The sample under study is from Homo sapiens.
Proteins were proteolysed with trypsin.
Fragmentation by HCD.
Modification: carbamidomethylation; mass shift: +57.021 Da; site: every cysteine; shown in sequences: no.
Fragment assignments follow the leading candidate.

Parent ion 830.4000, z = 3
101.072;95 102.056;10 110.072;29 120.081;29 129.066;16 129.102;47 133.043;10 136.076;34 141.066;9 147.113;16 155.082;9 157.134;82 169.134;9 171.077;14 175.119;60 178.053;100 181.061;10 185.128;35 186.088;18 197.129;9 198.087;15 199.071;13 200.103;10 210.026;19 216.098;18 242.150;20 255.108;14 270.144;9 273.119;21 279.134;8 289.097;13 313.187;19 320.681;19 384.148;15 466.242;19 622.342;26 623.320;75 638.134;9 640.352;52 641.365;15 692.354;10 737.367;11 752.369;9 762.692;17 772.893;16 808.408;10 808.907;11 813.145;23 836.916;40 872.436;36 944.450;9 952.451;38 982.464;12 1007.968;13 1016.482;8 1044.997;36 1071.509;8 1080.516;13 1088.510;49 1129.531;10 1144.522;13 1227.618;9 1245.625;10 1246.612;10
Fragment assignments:
| m/z | ion |
|---|---|
| 101.072 | immonium Q |
| 157.134 | a2 |
| 623.320 | y10 2+ |
| 175.119 | y1 |
| 640.352 | y5 |
| 1088.510 | y20 2+ |
| 836.916 | y15 2+ |
| 952.451 | y17 2+ |
| 872.436 | y16 2+ |
| 1044.997 | y19 2+ |
| 185.128 | b2 |
| 120.081 | immonium F |
| 622.342 | y5-H2O |
| 273.119 | y2-NH3 |
| 242.150 | int(LQ) |
| 466.242 | int(PPRD) |
| 313.187 | b3 |
| 320.681 | y5 2+ |
| 216.098 | int(QS) |
| 186.088 | int(GQ) |
| 772.893 | y13 2+ |
| 129.066 | int(AG) |
| 198.087 | int(QS-H2O) |
| 289.097 | int(QC) |
| 1007.968 | y18-NH3 2+ |
| 982.464 | y8-NH3 |
| 808.907 | y14 2+ 13C |
| 737.367 | y12 2+ |
| 133.043 | immonium C(cam) |
| 1129.531 | y9-NH3 |
| 1245.625 | y10 |
| 102.056 | immonium E |
| 808.408 | y14 2+ |
| 200.103 | int(AGA) |
| 1227.618 | y10-H2O |
| 752.369 | y6-NH3 |
| 1016.482 | y18 2+ |
Assignment: ALQSGQCAGAALDVFTEEPPRDR with an M+1 precursor
Match confidence: 90%
Alternatives: nothing close
Modified residues: only the fixed ones
Elemental formula: C104H166N32O37S
Backbone bonds with an ion: 13 of 22
Protein: D-3-phosphoglycerate dehydrogenase (PHGDH, O43175)
Location: 248-270
Protein's organism: Homo sapiens
Measured neutral mass: 2488.178 Da (M+1 peak)